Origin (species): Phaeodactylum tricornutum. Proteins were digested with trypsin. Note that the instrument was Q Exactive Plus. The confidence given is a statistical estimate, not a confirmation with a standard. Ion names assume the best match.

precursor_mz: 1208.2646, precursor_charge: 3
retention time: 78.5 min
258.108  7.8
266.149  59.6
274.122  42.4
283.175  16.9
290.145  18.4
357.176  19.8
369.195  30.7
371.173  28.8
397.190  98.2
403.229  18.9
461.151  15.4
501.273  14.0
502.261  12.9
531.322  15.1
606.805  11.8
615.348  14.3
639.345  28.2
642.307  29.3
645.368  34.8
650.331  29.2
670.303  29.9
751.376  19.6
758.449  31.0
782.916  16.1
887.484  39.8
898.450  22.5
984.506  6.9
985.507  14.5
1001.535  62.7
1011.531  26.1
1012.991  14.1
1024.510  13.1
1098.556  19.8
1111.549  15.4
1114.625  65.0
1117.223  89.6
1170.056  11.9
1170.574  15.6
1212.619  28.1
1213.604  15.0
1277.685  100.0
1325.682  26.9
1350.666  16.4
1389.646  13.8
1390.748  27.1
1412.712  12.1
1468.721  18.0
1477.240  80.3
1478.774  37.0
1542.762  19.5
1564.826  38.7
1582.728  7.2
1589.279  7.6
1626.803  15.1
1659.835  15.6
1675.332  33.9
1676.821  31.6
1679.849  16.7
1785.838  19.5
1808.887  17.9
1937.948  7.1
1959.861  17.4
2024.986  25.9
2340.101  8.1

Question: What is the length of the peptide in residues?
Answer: Number of residues: 33.

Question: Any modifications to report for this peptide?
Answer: Yes. To be listed: carbamidomethylation on C1.

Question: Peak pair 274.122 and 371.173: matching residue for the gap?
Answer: With a residue mass of 97.053, proline (P) matches the gap of 97.051.

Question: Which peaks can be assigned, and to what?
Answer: 266.149: int PPA; 274.122: b_2; 290.145: y_2; 357.176: int LNE; 371.173: b_3; 397.190: int PPAM; 403.229: y_3; 461.151: int SEED; 501.273: y_8++; 502.261: int PGVTF; 531.322: y_4; 615.348: int PGVTFL; 639.345: y_10++; 642.307: a_6; 645.368: y_5; 670.303: b_6; 758.449: y_6; 782.916: y_13++; 887.484: y_7; 984.506: y_8-NH3; 1001.535: y_8; 1012.991: y_17++; 1114.625: y_9; 1117.223: y_31+++; 1170.056: y_21++; 1277.685: y_10; 1350.666: y_24++; 1390.748: y_11; 1468.721: y_27-NH3++; 1477.240: y_27++; 1542.762: y_28++; 1564.826: y_13; 1626.803: y_30++; 1675.332: y_31++; 1679.849: y_14; 1808.887: y_15; 1937.948: y_16; 2024.986: y_17

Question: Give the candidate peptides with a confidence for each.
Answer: C(+57.02)LPPAMPGVTFLSGGISEEDSSIYLNEINKIDR - 0.99